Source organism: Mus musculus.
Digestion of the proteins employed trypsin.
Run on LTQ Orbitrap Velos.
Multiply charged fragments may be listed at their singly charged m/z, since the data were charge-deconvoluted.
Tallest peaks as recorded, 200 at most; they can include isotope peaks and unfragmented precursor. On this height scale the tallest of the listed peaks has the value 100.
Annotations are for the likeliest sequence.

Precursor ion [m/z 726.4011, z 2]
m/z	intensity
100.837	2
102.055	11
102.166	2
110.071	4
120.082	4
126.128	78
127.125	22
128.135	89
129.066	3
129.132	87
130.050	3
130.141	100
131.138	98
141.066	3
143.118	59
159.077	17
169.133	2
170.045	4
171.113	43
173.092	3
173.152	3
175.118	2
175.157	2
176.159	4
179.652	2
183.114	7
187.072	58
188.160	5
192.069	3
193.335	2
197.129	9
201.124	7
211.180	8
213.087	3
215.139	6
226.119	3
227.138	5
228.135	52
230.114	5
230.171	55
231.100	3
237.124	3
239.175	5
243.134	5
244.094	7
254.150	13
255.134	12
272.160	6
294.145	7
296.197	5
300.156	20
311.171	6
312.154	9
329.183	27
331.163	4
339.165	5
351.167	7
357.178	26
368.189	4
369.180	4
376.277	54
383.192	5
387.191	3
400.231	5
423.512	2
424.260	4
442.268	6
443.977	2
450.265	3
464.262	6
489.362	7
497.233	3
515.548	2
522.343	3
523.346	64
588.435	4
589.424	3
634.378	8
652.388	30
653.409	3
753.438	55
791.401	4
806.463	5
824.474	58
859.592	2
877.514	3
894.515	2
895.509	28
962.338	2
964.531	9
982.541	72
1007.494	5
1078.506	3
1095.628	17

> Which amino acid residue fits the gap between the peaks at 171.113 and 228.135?
Here the gap is 57.022, a match for glycine (G) with its residue mass of 57.021.

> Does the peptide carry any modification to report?
Yes (a TMT 6/10/11-plex tag on K12).

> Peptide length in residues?
It contains 12 residues.

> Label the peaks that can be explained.
imm E = 102.055, imm F = 120.082, tag reporter = 126.128, tag reporter = 127.125, tag reporter = 128.135, tag reporter = 129.132, tag reporter = 130.141, tag reporter = 131.138, int(SA-H2O) = 141.066, a2 = 143.118, int(SA) = 159.077, b2 = 171.113, int(AT) = 173.092, int(IS-H2O) = 183.114, int(GE) = 187.072, int(IS) = 201.124, int(TE-H2O) = 213.087, int(EI-CO) = 215.139, b3 = 228.135, int(SAA) = 230.114, intact tag = 230.171, int(TE) = 231.100, int(EI) = 243.134, int(ISA-H2O) = 254.150, int(ISA) = 272.160, int(LGE) = 300.156, a4 = 329.183, int(SAAT) = 331.163, b4-H2O = 339.165, b4 = 357.178, y1 = 376.277, int(GEIS) = 387.191, y2 = 523.346, y3-H2O = 634.378, y3 = 652.388, y4 = 753.438, y5-H2O = 806.463, y5 = 824.474, y6 = 895.509, y7-H2O = 964.531, y7 = 982.541, y8 = 1095.628

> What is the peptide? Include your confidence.
GLGEISAATEFK(tmt) (0.99)

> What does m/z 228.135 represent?
m/z 228.135 corresponds to b3, i.e. the first 3 residues (GLG), charge 1+.

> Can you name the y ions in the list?
y1, y2, y3, y4, y5, y6, y7 and y8.